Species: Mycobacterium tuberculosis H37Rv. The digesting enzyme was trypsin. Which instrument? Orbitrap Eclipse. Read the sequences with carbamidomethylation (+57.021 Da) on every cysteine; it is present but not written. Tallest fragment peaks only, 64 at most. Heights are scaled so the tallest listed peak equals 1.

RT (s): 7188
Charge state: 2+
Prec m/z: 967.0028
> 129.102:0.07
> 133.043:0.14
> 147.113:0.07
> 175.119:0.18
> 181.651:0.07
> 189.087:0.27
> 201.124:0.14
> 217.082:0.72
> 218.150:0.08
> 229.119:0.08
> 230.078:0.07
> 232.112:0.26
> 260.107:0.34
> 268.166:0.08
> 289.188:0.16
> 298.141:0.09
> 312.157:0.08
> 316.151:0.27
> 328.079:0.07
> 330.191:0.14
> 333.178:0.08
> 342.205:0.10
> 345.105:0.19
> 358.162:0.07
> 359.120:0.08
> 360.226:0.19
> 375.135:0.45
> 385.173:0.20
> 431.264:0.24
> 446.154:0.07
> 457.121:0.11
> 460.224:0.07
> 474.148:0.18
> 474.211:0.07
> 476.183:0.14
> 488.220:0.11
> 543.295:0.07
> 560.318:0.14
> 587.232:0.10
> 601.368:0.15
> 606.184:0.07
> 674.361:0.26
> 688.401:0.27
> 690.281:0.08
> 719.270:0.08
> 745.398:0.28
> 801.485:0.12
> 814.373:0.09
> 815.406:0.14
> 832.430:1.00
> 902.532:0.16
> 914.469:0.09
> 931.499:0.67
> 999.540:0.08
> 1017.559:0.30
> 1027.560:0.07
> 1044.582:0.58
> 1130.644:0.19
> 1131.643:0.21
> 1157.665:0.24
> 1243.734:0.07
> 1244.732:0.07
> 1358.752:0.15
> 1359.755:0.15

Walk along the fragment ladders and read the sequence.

The neutral mass calculated from the precursor m/z 967.0028 and charge 2+ is 1931.991 Da.

y series | from C-terminus | start H2O + H+ (19.018):
y1 147.113: +128.095 = K
y2 218.150: +71.037 = A
y3 289.188: +71.038 = A
y4 360.226: +71.038 = A
y5 431.264: +71.038 = A
y7 601.368: +170.104 = possibly A + V, or G + L/I
y8 688.401: +87.033 = S
y9 801.485: +113.084 = L/I
y10 902.532: +101.047 = T
y11 1017.559: +115.027 = D
y12 1130.644: +113.085 = L/I
y13 1243.734: +113.090 = L/I
y14 1358.752: +115.018 = D
Interval from the last y ion to the full peptide (MH+): 574.25 = a gap, not read here

b series, N-terminal residue first, counted from a proton (1.007):
b2 217.082: +216.075 = possibly D + T, or E + S
b3 316.151: +99.069 = V
b4 476.183: +160.032 = C(+57.02)
b6 690.281: +214.098 = possibly D + V

Between the cleavages of b 476.183 and y 1358.752, by the precursor mass: 99.07 = V

Together the steps give <216.075>VCVDLLDTLS<170.104>AAAAK, with each open stretch written as its mass. L stands for leucine or isoleucine, which have the same mass.

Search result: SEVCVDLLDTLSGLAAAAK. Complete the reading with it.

SE weighs 216.075, for the gap of 216.075.
GL weighs 170.106, for the gap of 170.104.
Calculated mass 1931.987 Da; observed 1931.991 Da.

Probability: 0.99
Fragment assignments:
* 129.102 = y1-H2O
* 133.043 = immonium C(cam)
* 147.113 = y1
* 189.087 = a2
* 201.124 = y2-NH3
* 217.082 = b2
* 218.150 = y2
* 289.188 = y3
* 298.141 = b3-H2O
* 316.151 = b3
* 342.205 = internal DLL
* 360.226 = y4
* 375.135 = internal CVD
* 431.264 = y5
* 476.183 = b4
* 488.220 = internal EVCV
* 601.368 = y7
* 688.401 = y8
* 690.281 = b6
* 801.485 = y9
* 902.532 = y10
* 999.540 = y11-H2O
* 1017.559 = y11
* 1130.644 = y12
* 1131.643 = y12 isotope
* 1243.734 = y13
* 1244.732 = y13 isotope
* 1358.752 = y14
* 1359.755 = y14 isotope
Another precursor seems to contribute: DNDELVGAVLCSAGDDLLLVSANGQSIR, charge 3, m/z 967.81; its peaks: y1 175.119, b2 230.078, b3 345.105, b4 474.148, y5 560.318, b5 587.232, y6 674.361, y7 745.398, y8 832.430, y9 931.499, y10 1044.582, y11 1157.665